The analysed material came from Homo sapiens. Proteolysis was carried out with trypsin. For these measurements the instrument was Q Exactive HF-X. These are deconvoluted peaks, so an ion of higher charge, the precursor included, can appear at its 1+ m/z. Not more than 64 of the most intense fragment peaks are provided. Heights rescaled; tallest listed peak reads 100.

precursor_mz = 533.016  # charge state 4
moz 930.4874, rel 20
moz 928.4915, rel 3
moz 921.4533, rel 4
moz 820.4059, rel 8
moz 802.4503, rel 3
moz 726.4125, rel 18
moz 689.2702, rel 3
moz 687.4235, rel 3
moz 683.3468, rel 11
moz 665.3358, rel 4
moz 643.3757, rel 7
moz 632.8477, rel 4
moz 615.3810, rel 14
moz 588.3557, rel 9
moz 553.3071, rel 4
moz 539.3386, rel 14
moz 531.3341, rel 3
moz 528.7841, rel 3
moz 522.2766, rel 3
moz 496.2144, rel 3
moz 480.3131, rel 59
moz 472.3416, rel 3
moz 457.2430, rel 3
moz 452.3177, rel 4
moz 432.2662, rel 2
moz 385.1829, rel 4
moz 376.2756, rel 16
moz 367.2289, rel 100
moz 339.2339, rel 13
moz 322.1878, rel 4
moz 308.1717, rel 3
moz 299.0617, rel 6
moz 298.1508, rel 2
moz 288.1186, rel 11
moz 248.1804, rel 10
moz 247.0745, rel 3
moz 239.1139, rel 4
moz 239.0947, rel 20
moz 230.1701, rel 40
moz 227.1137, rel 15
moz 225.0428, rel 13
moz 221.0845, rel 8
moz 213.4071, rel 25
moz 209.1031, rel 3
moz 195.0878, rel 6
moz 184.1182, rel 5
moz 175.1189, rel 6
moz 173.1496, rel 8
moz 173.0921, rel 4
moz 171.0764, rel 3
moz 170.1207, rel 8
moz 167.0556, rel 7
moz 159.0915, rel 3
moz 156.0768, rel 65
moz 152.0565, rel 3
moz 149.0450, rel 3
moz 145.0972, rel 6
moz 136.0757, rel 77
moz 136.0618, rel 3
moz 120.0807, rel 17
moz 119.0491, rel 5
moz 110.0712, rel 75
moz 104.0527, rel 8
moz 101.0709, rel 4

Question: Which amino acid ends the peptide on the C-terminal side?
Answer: Histidine (H)

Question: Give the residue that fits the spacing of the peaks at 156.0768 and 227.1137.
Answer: A gap of 71.0369 fits alanine (A), residue mass 71.0371.

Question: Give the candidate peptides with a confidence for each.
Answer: [TMT6plex]-HLYTADMFTHGIQSAAH
Match probability: 99%
Competing matches: none

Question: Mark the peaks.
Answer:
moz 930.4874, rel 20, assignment b6
moz 928.4915, rel 3, assignment ?
moz 921.4533, rel 4, assignment y9
moz 820.4059, rel 8, assignment y8
moz 802.4503, rel 3, assignment ?
moz 726.4125, rel 18, assignment b4-H2O
moz 689.2702, rel 3, assignment ?
moz 687.4235, rel 3, assignment ?
moz 683.3468, rel 11, assignment y7
moz 665.3358, rel 4, assignment y7-H2O
moz 643.3757, rel 7, assignment b3
moz 632.8477, rel 4, assignment ?
moz 615.3810, rel 14, assignment a3
moz 588.3557, rel 9, assignment ?
moz 553.3071, rel 4, assignment ?
moz 539.3386, rel 14, assignment ?
moz 531.3341, rel 3, assignment ?
moz 528.7841, rel 3, assignment ?
moz 522.2766, rel 3, assignment ?
moz 496.2144, rel 3, assignment y5-NH3
moz 480.3131, rel 59, assignment b2
moz 472.3416, rel 3, assignment ?
moz 457.2430, rel 3, assignment ?
moz 452.3177, rel 4, assignment a2
moz 432.2662, rel 2, assignment ?
moz 385.1829, rel 4, assignment y4
moz 376.2756, rel 16, assignment ?
moz 367.2289, rel 100, assignment b1
moz 339.2339, rel 13, assignment a1
moz 322.1878, rel 4, assignment b3(2+)
moz 308.1717, rel 3, assignment internal HGI
moz 299.0617, rel 6, assignment ?
moz 298.1508, rel 2, assignment y3
moz 288.1186, rel 11, assignment internal TAD
moz 248.1804, rel 10, assignment ?
moz 247.0745, rel 3, assignment internal DM
moz 239.1139, rel 4, assignment internal TH
moz 239.0947, rel 20, assignment ?
moz 230.1701, rel 40, assignment whole tag
moz 227.1137, rel 15, assignment y2
moz 225.0428, rel 13, assignment ?
moz 221.0845, rel 8, assignment ?
moz 213.4071, rel 25, assignment ?
moz 209.1031, rel 3, assignment y2-H2O
moz 195.0878, rel 6, assignment internal HG
moz 184.1182, rel 5, assignment b1(2+)
moz 175.1189, rel 6, assignment ?
moz 173.1496, rel 8, assignment ?
moz 173.0921, rel 4, assignment internal TA
moz 171.0764, rel 3, assignment ?
moz 170.1207, rel 8, assignment ?
moz 167.0556, rel 7, assignment ?
moz 159.0915, rel 3, assignment ?
moz 156.0768, rel 65, assignment y1
moz 152.0565, rel 3, assignment ?
moz 149.0450, rel 3, assignment ?
moz 145.0972, rel 6, assignment internal TA-CO
moz 136.0757, rel 77, assignment immonium Y
moz 136.0618, rel 3, assignment ?
moz 120.0807, rel 17, assignment immonium F
moz 119.0491, rel 5, assignment ?
moz 110.0712, rel 75, assignment immonium H
moz 104.0527, rel 8, assignment immonium M
moz 101.0709, rel 4, assignment immonium Q

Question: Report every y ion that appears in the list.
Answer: y1, y2, y3, y4, y7, y8 and y9.

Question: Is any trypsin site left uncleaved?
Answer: It has none.

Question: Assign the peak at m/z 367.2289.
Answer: mz=367.2289; ion=b1; description=the first residue (H), charge 1+